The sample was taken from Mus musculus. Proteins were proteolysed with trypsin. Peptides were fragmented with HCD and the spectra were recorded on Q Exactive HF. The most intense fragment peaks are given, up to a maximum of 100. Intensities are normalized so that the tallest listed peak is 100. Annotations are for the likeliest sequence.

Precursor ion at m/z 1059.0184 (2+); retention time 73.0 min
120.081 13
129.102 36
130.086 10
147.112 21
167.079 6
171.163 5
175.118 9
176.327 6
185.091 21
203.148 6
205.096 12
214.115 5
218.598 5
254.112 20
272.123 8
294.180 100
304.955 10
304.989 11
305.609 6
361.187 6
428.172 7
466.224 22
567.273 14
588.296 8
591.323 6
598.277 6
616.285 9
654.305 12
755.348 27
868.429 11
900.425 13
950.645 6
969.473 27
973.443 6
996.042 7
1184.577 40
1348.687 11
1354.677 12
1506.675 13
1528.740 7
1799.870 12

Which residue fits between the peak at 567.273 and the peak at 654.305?
A difference of 87.032 is observed; it matches serine (S), residue mass 87.032.

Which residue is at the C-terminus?
K, that is, lysine.

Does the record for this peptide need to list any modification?
Yes, namely deamidation on N19.

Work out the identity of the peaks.
* 147.112 = y(1) +K
* 294.180 = y(2) +F
* 466.224 = y(4) +GN[Deamidated]
* 567.273 = y(5) +T
* 654.305 = y(6) +S
* 755.348 = y(7) +T
* 868.429 = y(8) +L
* 969.473 = y(9) +T
* 1184.577 = y(11) +SQ
* 1354.677 = y(13) +GL
* 1528.740 = y(15) +SS
* 1799.870 = y(18) +PSS
* 900.425 = y(18)(2+)
* 205.096 = b(2) +FG
* 129.102 = y(1)-18
* 130.086 = y(1)-17
* 167.079 = PS-18 internal
* 185.091 = PS internal
* 254.112 = PSS-18 internal
* 272.123 = PSS internal
* 120.081 = F immonium

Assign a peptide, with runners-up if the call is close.
FGIPSSSSGLSQTLTSTGN[Deamidated]FK
How sure: 99%

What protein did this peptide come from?
Nuclear pore complex protein Nup153 (Nup153, E9Q3G8), residues 894 to 914.

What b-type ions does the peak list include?
b2.